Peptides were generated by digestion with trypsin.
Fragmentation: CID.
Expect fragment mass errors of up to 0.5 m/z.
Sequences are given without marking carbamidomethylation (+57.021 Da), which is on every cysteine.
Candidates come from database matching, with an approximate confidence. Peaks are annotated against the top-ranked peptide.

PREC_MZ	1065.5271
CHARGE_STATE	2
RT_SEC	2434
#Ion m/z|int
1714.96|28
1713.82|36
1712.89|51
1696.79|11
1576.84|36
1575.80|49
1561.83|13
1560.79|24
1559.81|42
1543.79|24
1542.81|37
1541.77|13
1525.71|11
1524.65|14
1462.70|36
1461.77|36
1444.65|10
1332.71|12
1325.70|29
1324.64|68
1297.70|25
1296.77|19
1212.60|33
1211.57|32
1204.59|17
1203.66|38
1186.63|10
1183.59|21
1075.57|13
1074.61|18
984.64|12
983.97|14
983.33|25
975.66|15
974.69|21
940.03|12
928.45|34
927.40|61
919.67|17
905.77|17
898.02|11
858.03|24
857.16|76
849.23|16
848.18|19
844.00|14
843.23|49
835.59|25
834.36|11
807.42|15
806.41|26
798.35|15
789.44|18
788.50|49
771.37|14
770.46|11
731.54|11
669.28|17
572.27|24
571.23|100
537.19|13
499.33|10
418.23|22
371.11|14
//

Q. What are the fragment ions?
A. [(571.23, "b5"), (857.16, "b14^2"), (1324.64, "b11"), (927.40, "b8"), (1712.89, "b14"), (788.50, "b13^2 or y7-18"), (1575.80, "b13"), (1559.81, "y13"), (1203.66, "y10"), (1542.81, "y13-17"), (1462.70, "b12 iso1"), (1576.84, "b13 iso1"), (1713.82, "b14 iso1"), (1461.77, "b12"), (928.45, "b8 iso1"), (1211.57, "b10"), (1325.70, "b11 iso1"), (806.41, "y7"), (1543.79, "y13-17 iso1"), (1560.79, "y13 iso1"), (572.27, "b5 iso1"), (418.23, "y4"), (1183.59, "a10"), (1074.61, "b9"), (669.28, "y6"), (1204.59, "y10 iso1"), (798.35, "b7"), (807.42, "y7 iso1"), (1075.57, "b9 iso1"), (1541.77, "y13-18"), (1332.71, "y11"), (731.54, "b12^2"), (770.46, "a7"), (1444.65, "b12-17"), (1186.63, "y10-17")]

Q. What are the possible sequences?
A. IREGDQVEFHLHNHPSSK, probability 0.99

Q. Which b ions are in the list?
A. b5, b7, b8, b9, b10, b11, b12, b13 and b14.